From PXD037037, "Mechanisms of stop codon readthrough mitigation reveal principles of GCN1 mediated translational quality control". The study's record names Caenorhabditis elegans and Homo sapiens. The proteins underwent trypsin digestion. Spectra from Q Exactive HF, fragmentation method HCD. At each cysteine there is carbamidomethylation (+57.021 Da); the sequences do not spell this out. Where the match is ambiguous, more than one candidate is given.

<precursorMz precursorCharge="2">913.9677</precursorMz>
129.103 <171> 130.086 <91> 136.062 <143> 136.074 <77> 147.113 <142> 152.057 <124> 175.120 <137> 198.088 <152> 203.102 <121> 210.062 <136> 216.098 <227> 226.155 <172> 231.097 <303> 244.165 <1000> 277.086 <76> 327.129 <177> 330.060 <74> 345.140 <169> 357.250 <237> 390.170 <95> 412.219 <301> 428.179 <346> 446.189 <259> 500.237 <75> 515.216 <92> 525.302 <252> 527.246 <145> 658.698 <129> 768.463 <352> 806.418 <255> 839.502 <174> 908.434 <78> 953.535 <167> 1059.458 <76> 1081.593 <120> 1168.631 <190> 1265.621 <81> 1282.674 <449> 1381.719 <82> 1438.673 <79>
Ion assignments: 147.113 is y(1), 244.165 is y(2), 357.250 is y(3), 768.463 is y(7), 839.502 is y(8), 953.535 is y(9), 1081.593 is y(10), 1168.631 is y(11), 1282.674 is y(12), 1381.719 is y(13), 231.097 is b(2), 345.140 is b(3), 446.189 is b(4), 1059.458 is b(10), 129.103 is y(1)-H2O, 130.086 is y(1)-NH3, 226.155 is y(2)-H2O, 327.129 is b(3)-H2O, 428.179 is b(4)-H2O, 527.246 is b(5)-H2O, 203.102 is a(2), 198.088 is NT-H2O internal, 216.098 is NT internal, 412.219 is PSQV internal, 525.302 is PSQVI internal
Peptide: TENTVNSQNAPSQVIPK
Assignment confidence: 0.99
Mass error: +2.1 ppm
Matched intensity: 78%
Bonds covered: 12 of 16
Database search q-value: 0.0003
Organism: Caenorhabditis elegans
Neutral mass: 1825.921 Da